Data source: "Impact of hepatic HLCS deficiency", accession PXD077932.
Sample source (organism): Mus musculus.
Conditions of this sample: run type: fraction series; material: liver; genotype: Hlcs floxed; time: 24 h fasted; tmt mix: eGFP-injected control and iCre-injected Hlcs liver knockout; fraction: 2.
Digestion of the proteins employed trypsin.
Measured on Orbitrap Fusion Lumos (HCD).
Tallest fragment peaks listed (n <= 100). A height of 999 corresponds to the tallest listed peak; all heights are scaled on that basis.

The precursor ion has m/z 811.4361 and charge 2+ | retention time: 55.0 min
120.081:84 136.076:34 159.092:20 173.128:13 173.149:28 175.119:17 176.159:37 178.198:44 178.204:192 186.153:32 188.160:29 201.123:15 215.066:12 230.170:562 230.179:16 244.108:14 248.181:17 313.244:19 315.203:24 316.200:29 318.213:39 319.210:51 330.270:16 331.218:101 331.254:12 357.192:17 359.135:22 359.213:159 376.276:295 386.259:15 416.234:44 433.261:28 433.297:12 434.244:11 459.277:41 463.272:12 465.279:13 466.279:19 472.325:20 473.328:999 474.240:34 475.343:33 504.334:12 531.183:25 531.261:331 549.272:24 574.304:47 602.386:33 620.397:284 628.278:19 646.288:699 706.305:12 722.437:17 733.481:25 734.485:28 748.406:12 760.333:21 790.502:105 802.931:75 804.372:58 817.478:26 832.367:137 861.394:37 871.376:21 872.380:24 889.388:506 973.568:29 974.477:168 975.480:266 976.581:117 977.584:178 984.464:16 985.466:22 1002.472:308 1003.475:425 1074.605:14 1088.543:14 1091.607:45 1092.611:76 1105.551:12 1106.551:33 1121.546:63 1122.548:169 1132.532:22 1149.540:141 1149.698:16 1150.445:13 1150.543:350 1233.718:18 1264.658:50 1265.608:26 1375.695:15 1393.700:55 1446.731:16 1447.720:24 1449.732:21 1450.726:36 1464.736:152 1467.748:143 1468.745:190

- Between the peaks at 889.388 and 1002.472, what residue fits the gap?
  Measured gap 113.084 versus residue mass 113.084: a match to leucine or isoleucine (L/I).

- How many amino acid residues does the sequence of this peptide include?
  It contains 10 residues.

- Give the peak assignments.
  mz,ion
376.276,y1
473.328,y2
620.397,y3
733.481,y4
790.502,y5
976.581,y6
1091.607,y7
359.213,b1
416.234,b2
531.261,b3
646.288,b4
832.367,b5
889.388,b6
1002.472,b7
1149.540,b8
602.386,y3-H2O
628.278,b4-H2O
871.376,b6-H2O
984.464,b7-H2O
331.218,a1
804.372,a5
861.394,a6
974.477,a7
1121.546,a8
244.108,int. WG
357.192,int. WGI
359.135,int. DWG
120.081,Imm-F
159.092,Imm-W
230.170,cleaved tag

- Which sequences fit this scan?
  [+229.1629]-EGDDWGIFPK[+229.1629]
ID confidence: near certain
Runners-up: n/a

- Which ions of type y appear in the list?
  y1, y2, y3, y4, y5, y6 and y7.

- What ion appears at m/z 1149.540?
  The ion observed at m/z 1149.540 is b8. It represents the first 8 residues (EGDDWGIF), charge 1+.

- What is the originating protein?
  Peptidyl-prolyl cis-trans isomerase D (Ppid, Q9CR16), residues 186 to 195.